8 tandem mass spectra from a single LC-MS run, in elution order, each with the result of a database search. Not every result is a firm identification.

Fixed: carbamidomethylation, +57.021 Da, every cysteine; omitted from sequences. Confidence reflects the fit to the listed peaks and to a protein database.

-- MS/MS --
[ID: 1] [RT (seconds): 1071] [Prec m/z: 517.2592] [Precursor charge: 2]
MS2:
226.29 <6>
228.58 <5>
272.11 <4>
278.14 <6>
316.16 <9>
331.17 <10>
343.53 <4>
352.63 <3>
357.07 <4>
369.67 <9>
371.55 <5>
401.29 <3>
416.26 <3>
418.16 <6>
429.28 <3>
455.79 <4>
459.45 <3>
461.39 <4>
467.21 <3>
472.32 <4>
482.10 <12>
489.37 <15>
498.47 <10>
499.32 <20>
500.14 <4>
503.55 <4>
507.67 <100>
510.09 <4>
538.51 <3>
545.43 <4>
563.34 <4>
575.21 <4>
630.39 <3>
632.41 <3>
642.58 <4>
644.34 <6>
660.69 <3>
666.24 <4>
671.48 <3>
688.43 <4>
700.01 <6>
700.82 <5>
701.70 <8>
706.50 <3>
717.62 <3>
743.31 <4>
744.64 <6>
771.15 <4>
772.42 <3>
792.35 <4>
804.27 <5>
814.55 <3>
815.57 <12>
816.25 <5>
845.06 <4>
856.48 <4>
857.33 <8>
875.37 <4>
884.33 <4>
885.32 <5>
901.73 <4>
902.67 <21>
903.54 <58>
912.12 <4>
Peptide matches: no peptide assigned

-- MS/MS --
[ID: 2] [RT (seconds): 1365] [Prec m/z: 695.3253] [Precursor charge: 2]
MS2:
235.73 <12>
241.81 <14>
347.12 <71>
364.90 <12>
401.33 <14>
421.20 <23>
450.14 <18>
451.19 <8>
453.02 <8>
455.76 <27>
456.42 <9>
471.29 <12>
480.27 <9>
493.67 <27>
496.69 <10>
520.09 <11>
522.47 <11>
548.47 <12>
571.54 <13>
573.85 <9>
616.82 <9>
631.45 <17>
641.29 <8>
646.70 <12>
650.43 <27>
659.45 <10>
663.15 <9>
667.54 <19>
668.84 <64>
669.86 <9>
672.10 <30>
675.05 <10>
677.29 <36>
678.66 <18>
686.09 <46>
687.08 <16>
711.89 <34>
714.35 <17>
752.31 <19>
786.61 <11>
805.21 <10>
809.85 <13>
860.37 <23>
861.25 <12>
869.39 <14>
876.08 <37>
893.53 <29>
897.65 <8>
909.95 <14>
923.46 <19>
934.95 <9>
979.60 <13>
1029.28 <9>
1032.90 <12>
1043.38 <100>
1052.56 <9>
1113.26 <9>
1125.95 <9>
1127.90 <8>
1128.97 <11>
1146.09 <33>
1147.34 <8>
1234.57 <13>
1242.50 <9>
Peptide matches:
  CGEPLEM(ox)EALPK | 80%
Explained peaks: b3 (347.12) | y9 (1043.38) | b10 (1146.09)

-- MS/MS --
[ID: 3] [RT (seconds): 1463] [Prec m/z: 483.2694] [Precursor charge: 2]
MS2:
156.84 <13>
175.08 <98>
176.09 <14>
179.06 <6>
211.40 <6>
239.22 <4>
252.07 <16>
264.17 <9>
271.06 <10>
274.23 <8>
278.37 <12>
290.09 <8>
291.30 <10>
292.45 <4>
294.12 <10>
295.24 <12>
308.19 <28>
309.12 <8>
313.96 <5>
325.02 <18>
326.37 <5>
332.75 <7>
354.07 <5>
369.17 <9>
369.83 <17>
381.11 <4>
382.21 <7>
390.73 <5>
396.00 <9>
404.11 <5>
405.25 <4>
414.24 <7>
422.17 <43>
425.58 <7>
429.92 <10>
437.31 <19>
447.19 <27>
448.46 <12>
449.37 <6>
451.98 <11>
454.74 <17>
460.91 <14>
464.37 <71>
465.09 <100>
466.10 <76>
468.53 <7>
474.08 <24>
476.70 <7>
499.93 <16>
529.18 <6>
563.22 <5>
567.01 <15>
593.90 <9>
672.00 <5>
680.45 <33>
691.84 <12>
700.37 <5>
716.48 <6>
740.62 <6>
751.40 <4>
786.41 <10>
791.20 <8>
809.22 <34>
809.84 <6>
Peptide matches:
  GVELTGYVK | 80%
Explained peaks: b2 (156.84) | b4-H2O (381.11) | y8^2 (454.74) | y4 (466.10) | precursor-H2O^2 (474.08) | b5 (499.93) | a6 (529.18) | y5 (567.01) | y6 (680.45) | y7 (809.22)

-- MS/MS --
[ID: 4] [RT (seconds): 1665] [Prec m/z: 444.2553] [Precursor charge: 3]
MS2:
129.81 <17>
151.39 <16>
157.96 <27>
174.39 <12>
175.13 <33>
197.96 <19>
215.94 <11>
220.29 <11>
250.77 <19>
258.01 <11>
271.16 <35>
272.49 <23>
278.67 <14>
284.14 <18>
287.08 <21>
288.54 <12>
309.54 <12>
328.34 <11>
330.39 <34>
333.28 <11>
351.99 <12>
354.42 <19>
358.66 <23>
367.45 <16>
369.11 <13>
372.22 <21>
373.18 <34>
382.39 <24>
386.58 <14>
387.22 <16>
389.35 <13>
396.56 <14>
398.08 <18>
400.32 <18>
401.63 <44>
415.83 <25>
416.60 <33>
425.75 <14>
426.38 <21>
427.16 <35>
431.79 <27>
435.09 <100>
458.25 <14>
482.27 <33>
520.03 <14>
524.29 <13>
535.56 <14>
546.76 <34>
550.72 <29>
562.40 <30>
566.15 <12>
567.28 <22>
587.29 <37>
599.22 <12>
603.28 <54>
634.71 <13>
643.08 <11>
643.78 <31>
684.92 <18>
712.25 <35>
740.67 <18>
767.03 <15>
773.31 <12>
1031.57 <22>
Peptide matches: unassigned

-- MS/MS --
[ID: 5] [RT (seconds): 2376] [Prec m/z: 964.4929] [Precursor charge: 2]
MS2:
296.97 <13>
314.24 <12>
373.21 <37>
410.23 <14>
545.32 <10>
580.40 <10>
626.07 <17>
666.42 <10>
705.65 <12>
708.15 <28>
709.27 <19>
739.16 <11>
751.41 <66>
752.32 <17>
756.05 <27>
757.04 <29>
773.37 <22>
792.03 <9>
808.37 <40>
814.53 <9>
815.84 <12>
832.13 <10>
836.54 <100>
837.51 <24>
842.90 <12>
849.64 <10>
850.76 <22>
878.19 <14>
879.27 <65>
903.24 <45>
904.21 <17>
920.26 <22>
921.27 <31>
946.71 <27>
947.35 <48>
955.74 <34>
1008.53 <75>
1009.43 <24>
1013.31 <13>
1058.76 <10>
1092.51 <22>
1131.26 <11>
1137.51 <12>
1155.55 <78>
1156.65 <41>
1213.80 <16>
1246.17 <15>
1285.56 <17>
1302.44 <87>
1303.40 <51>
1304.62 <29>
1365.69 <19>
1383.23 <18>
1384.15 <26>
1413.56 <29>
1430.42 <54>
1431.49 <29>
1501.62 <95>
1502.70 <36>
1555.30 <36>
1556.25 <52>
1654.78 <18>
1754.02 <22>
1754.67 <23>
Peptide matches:
  GNAAIAQFFGDKYGDVVR | 99%
Mods: none
Monoisotopic mass: 1926.9588 Da
Intensity explained: 65%
Bonds covered: 12 of 17
Organism: Akkermansia muciniphila
Stretches of unproven order: G1-N2, G10-D11, G14-D15, V17-R18
Explained peaks: b4-NH3 (296.97) | b4 (314.24) | y3 (373.21) | b5-NH3 (410.23) | y5 (545.32) | b7 (626.07) | y6 (708.15) | y13^2 (751.41) | b8-NH3 (756.05) | b8 (773.37) | y14^2 (808.37) | y7 (836.54) | y7 M+1 (837.51) | y16^2 (879.27) | b9 (920.26) | precursor-H2O^2 (955.74) | y9 (1008.53) | y9 M+1 (1009.43) | b11 (1092.51) | y10-H2O (1137.51) | y10 (1155.55) | y10 M+1 (1156.65) | y11-NH3 (1285.56) | y11 (1302.44) | y11 M+1 (1303.40) | b13-H2O (1365.69) | y12-NH3 (1413.56) | y12 (1430.42) | y12 M+1 (1431.49) | y13 (1501.62) | y13 M+1 (1502.70) | b16 (1654.78)

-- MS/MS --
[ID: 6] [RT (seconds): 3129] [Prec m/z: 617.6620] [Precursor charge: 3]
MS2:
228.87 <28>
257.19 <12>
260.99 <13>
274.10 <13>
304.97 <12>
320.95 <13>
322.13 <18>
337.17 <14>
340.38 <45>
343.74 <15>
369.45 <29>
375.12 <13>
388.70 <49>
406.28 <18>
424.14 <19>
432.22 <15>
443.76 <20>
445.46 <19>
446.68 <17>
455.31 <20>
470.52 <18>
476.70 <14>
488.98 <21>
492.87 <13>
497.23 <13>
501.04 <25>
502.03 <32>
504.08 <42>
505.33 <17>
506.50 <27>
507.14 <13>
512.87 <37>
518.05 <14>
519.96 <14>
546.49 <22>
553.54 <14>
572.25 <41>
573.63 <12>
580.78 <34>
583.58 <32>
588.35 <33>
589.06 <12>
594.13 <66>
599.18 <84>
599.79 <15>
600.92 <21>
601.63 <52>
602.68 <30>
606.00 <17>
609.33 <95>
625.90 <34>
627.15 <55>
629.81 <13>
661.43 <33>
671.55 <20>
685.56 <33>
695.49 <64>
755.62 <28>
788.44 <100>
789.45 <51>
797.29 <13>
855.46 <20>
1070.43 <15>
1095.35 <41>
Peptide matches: none found

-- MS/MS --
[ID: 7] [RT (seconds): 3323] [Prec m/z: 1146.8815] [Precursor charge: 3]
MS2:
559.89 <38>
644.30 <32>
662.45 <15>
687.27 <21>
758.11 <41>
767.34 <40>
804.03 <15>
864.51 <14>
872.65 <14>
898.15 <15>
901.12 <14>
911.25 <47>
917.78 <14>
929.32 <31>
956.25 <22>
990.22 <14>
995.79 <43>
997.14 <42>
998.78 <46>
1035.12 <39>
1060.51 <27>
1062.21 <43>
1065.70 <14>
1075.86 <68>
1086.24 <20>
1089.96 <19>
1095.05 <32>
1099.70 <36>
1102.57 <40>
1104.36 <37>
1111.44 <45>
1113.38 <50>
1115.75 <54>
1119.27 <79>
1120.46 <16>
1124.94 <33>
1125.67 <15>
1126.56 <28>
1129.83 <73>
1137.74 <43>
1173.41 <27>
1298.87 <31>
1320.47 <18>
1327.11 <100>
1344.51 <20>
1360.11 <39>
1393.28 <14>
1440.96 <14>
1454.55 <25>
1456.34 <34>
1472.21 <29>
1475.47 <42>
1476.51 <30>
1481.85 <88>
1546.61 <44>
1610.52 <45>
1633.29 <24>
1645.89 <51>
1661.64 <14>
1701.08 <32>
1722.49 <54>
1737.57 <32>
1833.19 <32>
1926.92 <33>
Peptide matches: unidentified

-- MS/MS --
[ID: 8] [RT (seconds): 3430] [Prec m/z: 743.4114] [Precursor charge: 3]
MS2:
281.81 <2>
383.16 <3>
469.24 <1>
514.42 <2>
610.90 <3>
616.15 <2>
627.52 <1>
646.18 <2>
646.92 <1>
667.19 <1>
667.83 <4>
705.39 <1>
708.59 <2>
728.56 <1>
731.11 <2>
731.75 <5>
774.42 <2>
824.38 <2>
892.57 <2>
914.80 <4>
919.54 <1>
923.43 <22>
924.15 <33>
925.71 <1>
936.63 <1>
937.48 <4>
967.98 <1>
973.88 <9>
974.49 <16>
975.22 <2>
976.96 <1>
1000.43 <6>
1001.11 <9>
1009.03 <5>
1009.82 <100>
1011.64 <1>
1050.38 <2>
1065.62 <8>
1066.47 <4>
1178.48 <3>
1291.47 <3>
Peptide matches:
  PIATPTQDIILGAYFLTHTR | 90%
Mods: none
Monoisotopic mass: 2227.2001 Da
Intensity explained: 61%
Bonds covered: 8 of 19
Stretches of unproven order: P1-I2, P5-I10, A13-Y14, F15-L16, T17-R20
Explained peaks: b4 (383.16) | y4 (514.42) | b12^2 (610.90) | y6 (774.42) | y16^2 (923.43) | y17^2 (974.49) | y18-H2O^2 (1000.43) | y18^2 (1009.82) | y9 (1065.62) | y9 M+1 (1066.47) | y10 (1178.48)

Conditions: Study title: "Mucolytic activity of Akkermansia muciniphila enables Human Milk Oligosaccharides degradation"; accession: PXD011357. The analysed material came from Akkermansia muciniphila ATCC BAA-835. The study asks whether Akkermansia muciniphila can grow on human milk and degrade human milk oligosaccharides using its mucin-degrading enzymes. Label-free proteomics compared cells grown in basal medium with purified mucin (15 h) against cells grown with 10% human milk (48 h), with 4 biological replicates each and each gel lane cut into three slices. Cell pellets lysed in SDS/DTT buffer by sonication; 40 µg protein run on a Bis-Tris gel, each lane cut into 3 slices, in-gel trypsin digestion; nLC-MS/MS on LTQ-Orbitrap XL, MaxQuant label-free quantification. Conditions of this sample: strain: Muc T (ATCC BAA-835); material: cells; genotype: wild type; medium: basal medium with 0.5% purified mucin; time: 15 h. The peptides result from digestion with trypsin. The fragments were produced by CID. Low-resolution MS/MS; allow 0.5 m/z on fragment masses.